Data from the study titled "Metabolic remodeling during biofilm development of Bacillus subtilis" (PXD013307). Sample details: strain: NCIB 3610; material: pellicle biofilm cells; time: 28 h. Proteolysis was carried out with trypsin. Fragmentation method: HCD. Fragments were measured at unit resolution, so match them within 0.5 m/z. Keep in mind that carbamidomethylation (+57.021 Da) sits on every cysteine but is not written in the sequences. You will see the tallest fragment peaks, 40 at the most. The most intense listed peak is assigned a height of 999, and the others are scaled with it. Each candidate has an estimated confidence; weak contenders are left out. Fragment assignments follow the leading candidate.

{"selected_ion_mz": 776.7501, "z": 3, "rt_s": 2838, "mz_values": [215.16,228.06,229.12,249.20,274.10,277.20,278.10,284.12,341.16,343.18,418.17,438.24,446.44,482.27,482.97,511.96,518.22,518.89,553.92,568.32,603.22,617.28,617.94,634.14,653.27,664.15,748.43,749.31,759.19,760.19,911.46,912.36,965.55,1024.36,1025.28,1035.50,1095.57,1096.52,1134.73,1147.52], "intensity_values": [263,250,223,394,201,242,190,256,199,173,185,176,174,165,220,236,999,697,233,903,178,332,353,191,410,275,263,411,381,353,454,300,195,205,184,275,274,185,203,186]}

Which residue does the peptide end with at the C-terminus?
Arginine (R)

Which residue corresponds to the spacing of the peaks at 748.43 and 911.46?
The gap amounts to 163.03; the matching residue is tyrosine (Y) at residue mass 163.06.

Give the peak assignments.
y5^2 at 274.10 | y7 at 748.43 | y8 at 911.46 | y10 at 1095.57 | b7^2 at 418.17 | b8^2 at 482.97 | b9 at 1035.50 | b9^2 at 518.22 | b11^2 at 617.28 | b12^2 at 653.27 | y8 isotope at 912.36 | y10 isotope at 1096.52

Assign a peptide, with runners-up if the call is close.
LAEHRDLEAVVAIYNSTIASR
Conf.: high

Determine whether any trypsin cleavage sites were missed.
1 found, after R5.

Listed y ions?
y5, y7, y8 and y10.

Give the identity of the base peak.
m/z 518.22 is identified as b9^2, representing the first 9 residues (LAEHRDLEA), charge 2+.